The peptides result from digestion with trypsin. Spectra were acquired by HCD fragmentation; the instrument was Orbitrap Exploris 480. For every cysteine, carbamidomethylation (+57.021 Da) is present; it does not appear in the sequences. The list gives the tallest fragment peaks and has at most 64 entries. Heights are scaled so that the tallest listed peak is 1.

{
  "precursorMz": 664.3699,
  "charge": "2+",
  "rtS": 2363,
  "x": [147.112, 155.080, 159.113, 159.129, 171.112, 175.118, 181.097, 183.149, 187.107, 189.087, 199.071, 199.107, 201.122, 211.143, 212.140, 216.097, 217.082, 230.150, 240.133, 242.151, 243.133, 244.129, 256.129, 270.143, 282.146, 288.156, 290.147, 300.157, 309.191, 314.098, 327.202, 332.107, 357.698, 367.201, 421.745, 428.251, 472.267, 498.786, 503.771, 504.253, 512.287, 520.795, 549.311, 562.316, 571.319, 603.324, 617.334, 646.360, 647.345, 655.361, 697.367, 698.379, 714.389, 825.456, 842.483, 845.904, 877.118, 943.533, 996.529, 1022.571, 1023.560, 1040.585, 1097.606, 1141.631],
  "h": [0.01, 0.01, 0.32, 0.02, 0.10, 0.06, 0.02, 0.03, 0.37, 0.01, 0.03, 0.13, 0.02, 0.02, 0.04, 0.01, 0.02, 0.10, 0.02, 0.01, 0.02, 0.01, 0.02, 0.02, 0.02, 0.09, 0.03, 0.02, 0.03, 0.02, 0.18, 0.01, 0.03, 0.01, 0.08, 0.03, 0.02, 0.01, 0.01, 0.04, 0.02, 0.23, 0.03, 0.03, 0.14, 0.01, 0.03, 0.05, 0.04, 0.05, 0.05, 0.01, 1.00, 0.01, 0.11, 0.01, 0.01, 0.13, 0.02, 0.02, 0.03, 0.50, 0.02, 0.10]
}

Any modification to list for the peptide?
No, none.

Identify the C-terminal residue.
Arginine, i.e. R.

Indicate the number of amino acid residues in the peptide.
Its length is 12 residues.

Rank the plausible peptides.
SVTPTKPLSNQR
Confidence: 0.99

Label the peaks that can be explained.
y1 at 175.118, y4 at 504.253, y5 at 617.334, y6 at 714.389, y6(2+) at 357.698, y7 at 842.483, y7(2+) at 421.745, y8 at 943.533, y8(2+) at 472.267, y9 at 1040.585, y9(2+) at 520.795, y10 at 1141.631, y10(2+) at 571.319, b2 at 187.107, b3 at 288.156, y6-17 at 697.367, y7-17 at 825.456, y9-18 at 1022.571, y9-17 at 1023.560, y9-17(2+) at 512.287, y10-18(2+) at 562.316, b3-18 at 270.143, b4-18 at 367.201, a2 at 159.113, p-18(2+) at 655.361, internal-TP-28 at 171.112, internal-TP-18 at 181.097, internal-PL-28 at 183.149, internal-TP at 199.107, internal-VT at 201.122, internal-PL at 211.143, internal-TK-18 at 212.140, internal-TK at 230.150, internal-TPT-18 at 282.146, internal-TPT at 300.157, internal-PTK-18 at 309.191, internal-PTK at 327.202, internal-TPTK at 428.251

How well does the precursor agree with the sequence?
m/z calculated: 664.3701. Resulting error: -0.2 ppm.